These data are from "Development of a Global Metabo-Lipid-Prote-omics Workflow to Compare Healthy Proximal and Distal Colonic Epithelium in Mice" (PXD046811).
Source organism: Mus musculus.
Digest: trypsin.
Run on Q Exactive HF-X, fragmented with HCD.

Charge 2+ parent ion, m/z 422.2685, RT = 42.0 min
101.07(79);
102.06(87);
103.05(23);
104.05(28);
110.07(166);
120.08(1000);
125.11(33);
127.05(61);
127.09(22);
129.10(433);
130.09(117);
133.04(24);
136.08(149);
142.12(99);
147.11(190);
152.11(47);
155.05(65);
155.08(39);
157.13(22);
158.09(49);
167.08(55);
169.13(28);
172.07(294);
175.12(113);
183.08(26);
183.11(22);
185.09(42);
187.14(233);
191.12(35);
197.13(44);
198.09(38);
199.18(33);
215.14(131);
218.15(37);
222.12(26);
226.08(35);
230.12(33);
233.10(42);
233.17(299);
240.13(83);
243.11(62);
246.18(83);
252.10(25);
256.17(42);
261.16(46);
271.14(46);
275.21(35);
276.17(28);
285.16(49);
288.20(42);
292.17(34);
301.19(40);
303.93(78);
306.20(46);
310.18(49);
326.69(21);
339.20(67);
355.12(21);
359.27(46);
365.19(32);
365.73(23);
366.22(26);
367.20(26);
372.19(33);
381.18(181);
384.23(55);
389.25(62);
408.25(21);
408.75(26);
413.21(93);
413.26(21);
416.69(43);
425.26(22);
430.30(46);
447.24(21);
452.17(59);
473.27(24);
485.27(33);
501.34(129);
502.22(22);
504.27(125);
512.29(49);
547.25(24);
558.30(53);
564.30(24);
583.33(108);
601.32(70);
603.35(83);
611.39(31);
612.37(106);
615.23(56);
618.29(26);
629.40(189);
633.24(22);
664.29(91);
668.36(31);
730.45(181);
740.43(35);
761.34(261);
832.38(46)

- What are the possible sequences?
  LTQAAIVK
Reliability: 99%

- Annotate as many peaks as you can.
  101.07 imm Q, 129.10 y1-H2O, 130.09 y1-NH3, 147.11 y1, 187.14 a2, 197.13 b2-H2O, 215.14 b2, 246.18 y2, 256.17 internal AAI, 271.14 internal QAA, 359.27 y3, 365.73 y7^2+, 372.19 internal TQAA, 384.23 internal QAAI, 413.26 precursor-H2O^2+, 430.30 y4, 485.27 b5, 501.34 y5, 612.37 y6-NH3, 629.40 y6, 730.45 y7
Probably mixed in: FLGNAPC[Carbamidomethyl]GHYK (3+), giving 261.16 b2, 310.18 y2, 447.24 y3, 664.29 y5, 761.34 y6, 832.38 y7